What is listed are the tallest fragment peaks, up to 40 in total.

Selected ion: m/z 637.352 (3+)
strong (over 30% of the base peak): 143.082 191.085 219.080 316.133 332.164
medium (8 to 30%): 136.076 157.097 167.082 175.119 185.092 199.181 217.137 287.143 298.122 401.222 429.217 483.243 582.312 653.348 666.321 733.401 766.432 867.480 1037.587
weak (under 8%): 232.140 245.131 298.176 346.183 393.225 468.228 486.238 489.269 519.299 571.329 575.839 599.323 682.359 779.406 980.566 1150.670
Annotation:
mz,ion
175.119,y1 +R
232.140,y2 +G
346.183,y3 +N
483.243,y4 +H
582.312,y5 +V
653.348,y6 +A
766.432,y7 +I
867.480,y8 +T
980.566,y9 +L
1037.587,y10 +G
519.299,y10(2+)
1150.670,y11 +I
575.839,y11(2+)
733.401,y14(2+) +PSM
219.080,b2 +SM
332.164,b3 +I
191.085,a2
157.097,int. PS-28
167.082,int. PS-18
185.092,int. PS
217.137,int. MI-28
245.131,int. MI
298.122,int. PSM-18
298.176,int. IPS
316.133,int. PSM
429.217,int. IPSM
486.238,int. PSMIG
599.323,int. PSMIGL
Candidate: SMIIPSMIGLTIAVHNGR
How sure: firm
Formula: C83H144N24O23S2; Monoisotopic mass: 1909.0278 Da; Intensity explained: 79%; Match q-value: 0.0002; Taxon: Vibrio anguillarum

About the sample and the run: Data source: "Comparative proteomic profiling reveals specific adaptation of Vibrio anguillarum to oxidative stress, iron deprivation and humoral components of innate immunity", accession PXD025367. Sample origin: Vibrio anguillarum. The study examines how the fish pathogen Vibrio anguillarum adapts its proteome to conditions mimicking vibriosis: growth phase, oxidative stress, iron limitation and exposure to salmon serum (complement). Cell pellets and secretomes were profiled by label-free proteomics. Cultures in LB with 2% salt (LBs20) at 25°C harvested at several OD600 values or grown in M9va with salmon serum; pellet and secretome separated, bead homogenization, TCA precipitation, trypsin digestion, nanoLC-MS/MS on Ultimate 3000 with Q Exactive. Digestion of the proteins employed trypsin. MS2 spectra: HCD, acquired on Q Exactive.